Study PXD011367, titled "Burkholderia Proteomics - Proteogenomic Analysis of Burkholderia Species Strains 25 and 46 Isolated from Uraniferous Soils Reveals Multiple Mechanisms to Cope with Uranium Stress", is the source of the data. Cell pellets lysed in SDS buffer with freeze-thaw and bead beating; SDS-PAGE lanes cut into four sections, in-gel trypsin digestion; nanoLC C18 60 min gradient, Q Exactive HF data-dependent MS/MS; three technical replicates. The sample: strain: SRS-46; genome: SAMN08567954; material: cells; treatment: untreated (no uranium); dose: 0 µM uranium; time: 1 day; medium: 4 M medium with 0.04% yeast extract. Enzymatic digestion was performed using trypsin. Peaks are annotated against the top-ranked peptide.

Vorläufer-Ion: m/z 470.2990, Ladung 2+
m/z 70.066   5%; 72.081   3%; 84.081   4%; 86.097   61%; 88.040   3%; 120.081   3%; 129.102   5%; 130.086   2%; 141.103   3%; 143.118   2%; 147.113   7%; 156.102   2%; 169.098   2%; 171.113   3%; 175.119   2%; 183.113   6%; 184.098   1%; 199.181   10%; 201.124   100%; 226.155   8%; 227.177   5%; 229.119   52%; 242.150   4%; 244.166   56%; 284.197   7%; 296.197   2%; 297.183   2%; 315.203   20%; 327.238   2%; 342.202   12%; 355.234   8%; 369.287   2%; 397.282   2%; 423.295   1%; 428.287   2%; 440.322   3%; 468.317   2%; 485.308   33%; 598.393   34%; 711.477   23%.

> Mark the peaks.
147.113 [y1], 244.166 [y2], 315.203 [y3], 428.287 [y4], 485.308 [y5], 598.393 [y6], 711.477 [y7], 229.119 [b2], 342.202 [b3], 129.102 [y1-H2O], 130.086 [y1-NH3], 226.155 [y2-H2O], 88.040 [a1], 201.124 [a2], 141.103 [int(AP-CO)], 143.118 [int(LG-CO)], 169.098 [int(AP)], 171.113 [int(LG)], 199.181 [int(LL-CO)], 227.177 [int(LL)], 242.150 [int(GIA)], 284.197 [int(LLG)], 355.234 [int(LGIA)], 397.282 [int(LLLG)], 70.066 [imm. P], 84.081 [imm. K-NH3], 86.097 [imm. L/I]

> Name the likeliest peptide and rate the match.
DLLLGIAPK (99%)

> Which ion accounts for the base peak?
m/z 201.124 is assigned as a2, that is, the first 2 residues (DL), charge 1+, minus CO.

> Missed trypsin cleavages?
No site was missed.